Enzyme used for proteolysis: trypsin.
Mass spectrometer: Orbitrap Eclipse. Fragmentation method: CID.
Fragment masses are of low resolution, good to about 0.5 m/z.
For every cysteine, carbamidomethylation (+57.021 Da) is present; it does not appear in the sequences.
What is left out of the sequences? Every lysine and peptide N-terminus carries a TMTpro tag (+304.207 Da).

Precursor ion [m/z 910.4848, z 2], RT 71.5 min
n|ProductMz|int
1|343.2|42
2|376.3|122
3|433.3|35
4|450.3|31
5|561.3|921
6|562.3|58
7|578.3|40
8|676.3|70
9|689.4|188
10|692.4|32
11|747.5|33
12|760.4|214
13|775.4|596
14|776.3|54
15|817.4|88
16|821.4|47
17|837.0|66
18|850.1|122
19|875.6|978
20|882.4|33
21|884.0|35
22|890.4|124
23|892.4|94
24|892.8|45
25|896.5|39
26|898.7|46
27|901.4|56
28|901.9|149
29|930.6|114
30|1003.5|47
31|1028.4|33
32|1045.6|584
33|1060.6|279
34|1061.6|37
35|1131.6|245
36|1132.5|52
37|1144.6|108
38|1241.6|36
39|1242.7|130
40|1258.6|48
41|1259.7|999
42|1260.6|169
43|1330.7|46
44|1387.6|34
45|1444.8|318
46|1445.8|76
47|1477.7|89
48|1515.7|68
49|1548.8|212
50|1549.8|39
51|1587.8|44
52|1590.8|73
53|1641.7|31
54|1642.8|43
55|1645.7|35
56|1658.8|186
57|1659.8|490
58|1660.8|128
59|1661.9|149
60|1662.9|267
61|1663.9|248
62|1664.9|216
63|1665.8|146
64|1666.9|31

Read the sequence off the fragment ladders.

Precursor record: m/z 910.4848 | charge 2+ | neutral mass 1818.955 Da.

With water plus a proton (19.018) as the starting point, the y ladder from the C-terminus reads:
y 343.2: +324.2 = an unassigned stretch
y 676.3: +333.1 = possibly F + W, or M(+15.99) + W (order not shown)
y 775.4: +99.1 = V
y 890.4: +115.0 = D
y 1003.5: +113.1 = L/I
y 1060.6: +57.1 = G
y 1131.6: +71.0 = A
y 1259.7: +128.1 = Q
y 1387.6: +127.9 = Q
y 1444.8: +57.2 = G
Step from the last y ion to MH+: 375.2 = A with the terminal +304.21

Take a proton (1.007) as the start and read the b series from the N-terminus:
b1 376.3: +375.3 = A with the terminal +304.21
b2 433.3: +57.0 = G
b4 689.4: +256.1 = tentatively Q + Q
b5 760.4: +71.0 = A
b6 817.4: +57.0 = G
b7 930.6: +113.2 = L/I
b8 1045.6: +115.0 = D
b9 1144.6: +99.0 = V
b 1330.7: +186.1 = possibly W, or A + D, or E + G, or S + V (order not shown)
b 1477.7: +147.0 = F
b 1548.8: +71.1 = A
b 1645.7: +96.9 = P
End of the b ladder to MH+ - H2O: 156.3 = R

What the steps support is AGQQAGLDV[186.1]FAPR; they leave the rest open. L = Leu or Ile.

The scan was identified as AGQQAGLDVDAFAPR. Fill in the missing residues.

186.1 Da is DA, whose residues add up to 186.064.
Peptide mass: 1818.955 Da (calculated).

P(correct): 0.99
Interpreted peaks:
* 1259.7 = y12
* 561.3 = y5 or b3
* 775.4 = y7
* 1045.6 = b8
* 1444.8 = y14
* 1060.6 = y10
* 1131.6 = y11
* 760.4 = b5
* 1548.8 = b13
* 689.4 = b4
* 1260.6 = y12 M+1
* 1242.7 = b10-NH3 or y12-NH3
* 890.4 = y8
* 376.3 = b1
* 930.6 = b7
* 1144.6 = b9
* 1477.7 = b12
* 817.4 = b6
* 1445.8 = y14 M+1
* 676.3 = y6
* 901.4 = precursor-H2O^2
* 776.3 = y7 M+1
* 1132.5 = y11 M+1
* 1003.5 = y9
* 1330.7 = b11
* 343.2 = y3
* 1549.8 = b13 M+1
* 1061.6 = y10 M+1
* 433.3 = b2
* 1645.7 = b14
* 1387.6 = y13